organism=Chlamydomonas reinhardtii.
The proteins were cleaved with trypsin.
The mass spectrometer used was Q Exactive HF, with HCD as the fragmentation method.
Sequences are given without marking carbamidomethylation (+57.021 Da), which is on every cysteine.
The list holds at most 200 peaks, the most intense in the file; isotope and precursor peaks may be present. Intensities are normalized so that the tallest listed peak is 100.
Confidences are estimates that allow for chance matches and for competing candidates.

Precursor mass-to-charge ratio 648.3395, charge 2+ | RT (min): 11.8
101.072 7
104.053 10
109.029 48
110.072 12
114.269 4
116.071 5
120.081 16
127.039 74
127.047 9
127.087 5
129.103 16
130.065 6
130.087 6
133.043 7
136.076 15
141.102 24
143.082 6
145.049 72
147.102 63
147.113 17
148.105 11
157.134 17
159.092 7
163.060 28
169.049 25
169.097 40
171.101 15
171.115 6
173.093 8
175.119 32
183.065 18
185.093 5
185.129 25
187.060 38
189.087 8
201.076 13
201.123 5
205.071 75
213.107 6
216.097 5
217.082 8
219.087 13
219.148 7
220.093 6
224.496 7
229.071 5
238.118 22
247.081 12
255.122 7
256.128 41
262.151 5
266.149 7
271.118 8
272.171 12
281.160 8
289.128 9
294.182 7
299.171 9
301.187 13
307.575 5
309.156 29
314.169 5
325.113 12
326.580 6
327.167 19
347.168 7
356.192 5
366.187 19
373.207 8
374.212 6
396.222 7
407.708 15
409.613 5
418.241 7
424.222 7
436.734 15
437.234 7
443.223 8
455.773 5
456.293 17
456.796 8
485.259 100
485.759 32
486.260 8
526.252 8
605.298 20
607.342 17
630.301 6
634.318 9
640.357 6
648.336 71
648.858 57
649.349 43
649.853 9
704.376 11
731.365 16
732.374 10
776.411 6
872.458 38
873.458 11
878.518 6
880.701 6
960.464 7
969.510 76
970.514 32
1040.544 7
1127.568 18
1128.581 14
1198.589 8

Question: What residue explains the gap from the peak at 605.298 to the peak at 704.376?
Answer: They sit 99.078 apart, and that matches valine (V) (residue mass 99.068).

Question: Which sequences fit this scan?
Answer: PASAPPAVSGSGAAR (prob. 99%)

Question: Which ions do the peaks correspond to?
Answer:
ion	m/z
y1	175.119
y7	605.298
y8	704.376
y10	872.458
y10^2	436.734
y11	969.510
y11^2	485.259
y12	1040.544
y13	1127.568
b2	169.097
b3	256.128
b4	327.167
b5	424.222
b3-H2O	238.118
b4-H2O	309.156
a2	141.102
a4	299.171
a5	396.222
precursor^2	648.336
int(SGA)	216.097
int(APP)	266.149
y10^2 isotope	437.234
y11^2 isotope	485.759
y11^2 2nd isotope	486.260
y10 isotope	873.458
y11 isotope	970.514
y13 isotope	1128.581

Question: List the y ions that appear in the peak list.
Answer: y1, y7, y8, y10, y11, y12 and y13.

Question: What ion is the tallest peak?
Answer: m/z 485.259 corresponds to y11^2, i.e. the last 11 residues (PPAVSGSGAAR), charge 2+.